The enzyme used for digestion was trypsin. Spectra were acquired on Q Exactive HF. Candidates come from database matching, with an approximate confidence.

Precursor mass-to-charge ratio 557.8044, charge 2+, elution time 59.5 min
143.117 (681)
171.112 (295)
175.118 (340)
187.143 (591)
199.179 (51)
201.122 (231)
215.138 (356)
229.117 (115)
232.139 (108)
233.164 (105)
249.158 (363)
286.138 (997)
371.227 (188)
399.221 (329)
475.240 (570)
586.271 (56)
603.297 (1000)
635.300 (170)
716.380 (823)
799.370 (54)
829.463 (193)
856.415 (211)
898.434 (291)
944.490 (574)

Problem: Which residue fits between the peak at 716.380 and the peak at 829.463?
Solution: Taking the difference yields 113.083, in agreement with leucine or isoleucine (L/I), residue mass 113.084.

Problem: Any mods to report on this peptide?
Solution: No modifications to list.

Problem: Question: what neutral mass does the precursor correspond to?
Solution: 1113.594 Da, found by subtracting 1.00728 from the m/z and multiplying the difference by 2.

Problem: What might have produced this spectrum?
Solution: GIDLIQGWGR
Estimated probability: 99%
Other candidates: none found

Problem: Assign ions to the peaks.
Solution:
| m/z | ion |
|---|---|
| 175.118 | y1 |
| 232.139 | y2 |
| 475.240 | y4 |
| 603.297 | y5 |
| 716.380 | y6 |
| 829.463 | y7 |
| 944.490 | y8 |
| 171.112 | b2 |
| 286.138 | b3 |
| 399.221 | b4 |
| 586.271 | y5-NH3 |
| 143.117 | a2 |
| 371.227 | a4 |
| 201.122 | int(ID-CO) |
| 229.117 | int(ID) |

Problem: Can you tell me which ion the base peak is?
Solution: Identity of m/z 603.297: y5 - the last 5 residues (QGWGR), charge 1+.

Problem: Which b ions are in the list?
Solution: b2, b3 and b4.

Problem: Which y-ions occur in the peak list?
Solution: y1, y2, y4, y5, y6, y7 and y8.